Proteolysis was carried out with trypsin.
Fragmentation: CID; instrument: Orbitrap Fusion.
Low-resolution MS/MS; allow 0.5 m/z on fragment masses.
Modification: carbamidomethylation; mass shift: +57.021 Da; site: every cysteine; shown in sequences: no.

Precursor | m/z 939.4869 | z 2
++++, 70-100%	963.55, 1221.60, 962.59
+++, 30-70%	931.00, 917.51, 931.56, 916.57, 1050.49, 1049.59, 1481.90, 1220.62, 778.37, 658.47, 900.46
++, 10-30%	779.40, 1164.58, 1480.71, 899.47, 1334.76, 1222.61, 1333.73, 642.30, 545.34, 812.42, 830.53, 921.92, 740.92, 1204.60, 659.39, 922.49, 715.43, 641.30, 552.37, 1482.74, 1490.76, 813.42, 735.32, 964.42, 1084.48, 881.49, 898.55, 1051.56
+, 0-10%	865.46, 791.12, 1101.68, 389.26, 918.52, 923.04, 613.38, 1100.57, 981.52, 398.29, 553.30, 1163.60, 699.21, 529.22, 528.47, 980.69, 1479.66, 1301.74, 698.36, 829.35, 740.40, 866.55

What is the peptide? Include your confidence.
ALNVFLGNSPSPEYTLR (confidence 0.99)

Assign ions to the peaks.
y3 at 389.26; b4 at 398.29; b5-NH3 at 528.47; b5 at 545.34; y4 at 552.37; b6 at 658.47; b6 isotope at 659.39; b7-NH3 at 698.36; b7 at 715.43; y13++ at 740.92; y6 at 778.37; b8-NH3 at 812.42; b8-NH3 isotope at 813.42; b8 at 829.35; y7 at 865.46; b9-H2O at 898.55; b9-NH3 at 899.47; b9 at 916.57; y8 at 962.59; y9 at 1049.59; b11 at 1100.57; y10 at 1163.60; y11 at 1220.62; y12 at 1333.73; y13 at 1480.71